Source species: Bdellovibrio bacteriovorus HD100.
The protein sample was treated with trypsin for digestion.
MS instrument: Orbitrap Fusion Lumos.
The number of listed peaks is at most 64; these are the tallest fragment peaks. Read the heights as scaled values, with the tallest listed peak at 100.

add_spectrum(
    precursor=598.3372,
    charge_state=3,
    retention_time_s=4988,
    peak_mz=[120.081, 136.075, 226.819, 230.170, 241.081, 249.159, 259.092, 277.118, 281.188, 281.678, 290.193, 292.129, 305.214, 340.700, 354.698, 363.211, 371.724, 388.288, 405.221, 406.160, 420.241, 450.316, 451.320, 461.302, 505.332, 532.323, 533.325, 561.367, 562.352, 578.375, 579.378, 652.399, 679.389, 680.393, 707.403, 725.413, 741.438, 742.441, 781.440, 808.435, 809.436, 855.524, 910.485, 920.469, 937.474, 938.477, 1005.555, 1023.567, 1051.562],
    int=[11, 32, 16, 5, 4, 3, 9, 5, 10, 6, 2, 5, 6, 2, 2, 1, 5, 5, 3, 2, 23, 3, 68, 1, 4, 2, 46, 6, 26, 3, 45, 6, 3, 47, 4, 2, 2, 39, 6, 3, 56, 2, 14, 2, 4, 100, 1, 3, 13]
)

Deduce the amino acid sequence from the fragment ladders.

At charge 3+, a precursor m/z of 598.3372 gives a neutral mass of 1791.990 Da.

Start at 19.018 (water plus a proton) and follow the y series from the C-terminus:
y1 451.320: +432.302 = K(+304.21)
y2 579.378: +128.058 = Q
y3 742.441: +163.063 = Y
y4 855.524: +113.083 = L/I
Spacing between the final y ion and MH+: 937.47 = residues left unassigned

b series | from N-terminus | start H+ (1.007):
b1 420.241: +419.234 = D with the terminal +304.21
b2 533.325: +113.084 = L/I
b3 680.393: +147.068 = F
b4 809.436: +129.043 = E
b5 938.477: +129.041 = E
b6 1051.562: +113.085 = L/I
Spacing between the final b ion and MH+ minus water: 723.42 = residues left unassigned

Result: [+304.2071]-DIFEEIYQK[+304.2071], 1791.990 Da (calculated). The mass differences alone cannot distinguish L from I.

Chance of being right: 0.99
Annotation: b5 938.477, y1 451.320, b4 809.436, b3 680.393, b2 533.325, y2 579.378, y3 742.441, immonium Y 136.075, y2-NH3 562.352, b1 420.241, a5 910.485, b6 1051.562, immonium F 120.081, internal EE 259.092, y2-H2O 561.367, a4 781.440, a3 652.399, intact tag 305.214, y2-NH3 2+ 281.678, internal YQ 292.129, internal FE 277.118, y3 2+ 371.724, internal EE-H2O 241.081, a2 505.332, a6 1023.567, y4 855.524, y3-NH3 725.413, y2 2+ 290.193, internal FEE 406.160, b5-H2O 920.469, y3-NH3 2+ 363.211